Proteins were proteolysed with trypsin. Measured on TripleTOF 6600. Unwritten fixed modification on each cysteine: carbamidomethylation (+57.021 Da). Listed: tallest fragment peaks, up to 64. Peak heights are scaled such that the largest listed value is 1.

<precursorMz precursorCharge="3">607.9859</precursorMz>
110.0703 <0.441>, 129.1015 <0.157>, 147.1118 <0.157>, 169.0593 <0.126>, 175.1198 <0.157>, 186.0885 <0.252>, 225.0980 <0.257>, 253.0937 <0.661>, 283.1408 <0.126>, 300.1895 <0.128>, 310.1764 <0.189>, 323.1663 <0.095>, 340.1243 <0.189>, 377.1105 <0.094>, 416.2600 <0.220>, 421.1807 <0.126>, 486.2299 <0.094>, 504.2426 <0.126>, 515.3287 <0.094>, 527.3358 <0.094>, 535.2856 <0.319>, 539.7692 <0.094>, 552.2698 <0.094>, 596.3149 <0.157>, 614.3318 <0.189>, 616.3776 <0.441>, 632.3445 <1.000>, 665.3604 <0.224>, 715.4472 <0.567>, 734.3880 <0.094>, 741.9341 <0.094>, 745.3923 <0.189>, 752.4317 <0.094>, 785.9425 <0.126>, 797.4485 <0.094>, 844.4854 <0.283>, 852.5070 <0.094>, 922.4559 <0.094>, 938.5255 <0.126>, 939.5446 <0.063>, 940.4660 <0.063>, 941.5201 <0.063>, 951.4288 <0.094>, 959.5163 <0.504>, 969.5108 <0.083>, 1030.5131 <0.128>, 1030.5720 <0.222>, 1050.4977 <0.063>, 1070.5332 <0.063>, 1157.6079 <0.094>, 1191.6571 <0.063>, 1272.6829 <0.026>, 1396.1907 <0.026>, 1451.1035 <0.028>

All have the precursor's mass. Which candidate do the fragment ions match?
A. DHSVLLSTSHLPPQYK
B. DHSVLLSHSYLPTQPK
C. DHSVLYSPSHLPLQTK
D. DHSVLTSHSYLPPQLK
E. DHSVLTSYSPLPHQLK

A

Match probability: 99%
Ions assigned: 147.1118 y_1, 310.1764 y_2, 535.2856 y_4, 632.3445 y_5, 969.5108 y_8, 1157.6079 y_10, 741.9341 y_13²⁺, 253.0937 b_2, 340.1243 b_3, 552.2698 b_5, 665.3604 b_6, 940.4660 b_9, 129.1015 y_1-H2O, 421.1807 b_4-H2O, 734.3880 b_7-H2O, 922.4559 b_9-H2O, 225.0980 a_2, 300.1895 SVL internal, 486.2299 PPQY internal, 110.0703 imm H